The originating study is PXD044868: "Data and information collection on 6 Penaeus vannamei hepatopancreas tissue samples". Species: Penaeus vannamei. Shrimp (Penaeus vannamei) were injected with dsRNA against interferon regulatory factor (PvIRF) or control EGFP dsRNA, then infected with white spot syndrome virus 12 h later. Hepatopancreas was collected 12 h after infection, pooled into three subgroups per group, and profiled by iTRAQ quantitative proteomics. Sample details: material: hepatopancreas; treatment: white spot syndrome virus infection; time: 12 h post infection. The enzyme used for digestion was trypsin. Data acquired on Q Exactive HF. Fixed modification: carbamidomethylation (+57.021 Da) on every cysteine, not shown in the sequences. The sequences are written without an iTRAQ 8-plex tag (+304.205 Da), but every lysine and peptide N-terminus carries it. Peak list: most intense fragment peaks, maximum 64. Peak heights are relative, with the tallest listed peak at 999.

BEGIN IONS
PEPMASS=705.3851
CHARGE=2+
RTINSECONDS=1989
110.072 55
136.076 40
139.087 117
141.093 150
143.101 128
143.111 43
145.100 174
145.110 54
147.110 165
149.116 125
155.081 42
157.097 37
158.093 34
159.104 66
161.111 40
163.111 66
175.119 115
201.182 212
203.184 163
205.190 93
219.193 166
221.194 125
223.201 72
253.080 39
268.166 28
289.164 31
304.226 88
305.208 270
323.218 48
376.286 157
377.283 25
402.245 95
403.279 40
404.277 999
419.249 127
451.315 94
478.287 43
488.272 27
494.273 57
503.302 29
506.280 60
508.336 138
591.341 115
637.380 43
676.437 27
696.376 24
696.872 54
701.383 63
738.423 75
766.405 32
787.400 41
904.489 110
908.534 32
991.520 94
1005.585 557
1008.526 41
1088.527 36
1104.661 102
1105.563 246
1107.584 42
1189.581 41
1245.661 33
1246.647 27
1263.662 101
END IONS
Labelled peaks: b1 at 419.249, y1 at 175.119, y8 at 904.489, y4 at 402.245, y9 at 991.520, b2 at 506.280, parent-17^2+ at 696.872, a2 at 478.287, b6 at 1008.526, Y immonium at 136.076, y1-17 at 158.093, b4 at 766.405, y3 at 289.164, b2-18 at 488.272, parent-18^2+ at 696.376
Possible sequences:
1. NSPYIEIGGR, 80%